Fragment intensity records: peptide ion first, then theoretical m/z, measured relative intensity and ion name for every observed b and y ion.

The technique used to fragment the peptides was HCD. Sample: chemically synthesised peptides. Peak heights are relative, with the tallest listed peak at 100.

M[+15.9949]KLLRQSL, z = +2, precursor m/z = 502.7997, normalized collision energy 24
276.138 3 b2
389.222 3 b3
393.736 1 b6++
437.252 3 b7++
503.294 100 y4
616.378 5 y5
729.462 7 y6

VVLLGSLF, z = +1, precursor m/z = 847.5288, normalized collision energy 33
166.086 3 y1
199.144 81 b2
279.170 12 y2
312.228 100 b3
366.202 3 y3
423.224 3 y4
425.312 11 b4
482.334 6 b5
536.308 7 y5
569.366 9 b6
649.392 6 y6

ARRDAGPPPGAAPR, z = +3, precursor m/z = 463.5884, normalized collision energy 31
175.119 24 y1
192.627 5 b3++
250.140 72 b4++
272.172 24 y2
284.664 4 y6++
285.659 7 b5++
314.170 33 b6++
333.190 17 y7++
362.696 41 b7++
381.716 17 y8++
411.222 35 b8++
414.246 3 y4
459.749 7 b9++
471.267 18 y5
488.260 7 b10++
523.778 28 b11++
559.297 50 b12++
568.320 100 y6
570.311 6 b5
581.310 6 y12++
607.823 9 b13++
627.332 4 b6
665.373 57 y7
762.426 12 y8
819.447 4 y9
890.484 20 y10

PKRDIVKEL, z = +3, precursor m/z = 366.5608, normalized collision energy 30
132.102 63 y1
191.632 7 b3++
226.155 5 b2
249.145 82 b4++
261.145 7 y2
305.687 21 b5++
355.221 42 b6++
382.256 5 b3
389.239 32 y3
419.269 59 b7++
436.764 12 y7++
483.790 53 b8++
488.308 14 y4
497.283 45 b4
500.811 91 y8++
601.392 4 y5
610.367 38 b5
709.436 100 b6
837.531 9 b7

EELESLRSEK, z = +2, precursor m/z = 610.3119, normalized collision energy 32
147.113 22 y1
259.092 75 b2
276.155 3 y2
360.206 8 y6++
363.187 10 y3
372.177 11 b3
424.727 12 y7++
481.269 61 y8++
501.219 2 b4
519.289 19 y4
545.791 18 y9++
632.373 23 y5
719.405 100 y6
848.447 98 y7
857.436 5 b7
961.531 74 y8
1073.511 18 b9
1090.574 5 y9

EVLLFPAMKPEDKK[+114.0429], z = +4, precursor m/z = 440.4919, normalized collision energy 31
229.118 28 b2
261.156 11 y1
342.202 42 b3
365.690 5 y5++
386.538 76 y9+++
389.251 32 y2
429.738 11 y6++
435.560 5 y10+++
455.286 11 b4
495.258 10 y7++
504.278 7 y3
530.776 36 y8++
579.303 100 y9++
633.320 4 y4
652.837 14 y10++
709.379 3 y11++
730.373 83 y5
858.468 11 y6
989.508 7 y7
1060.546 4 y8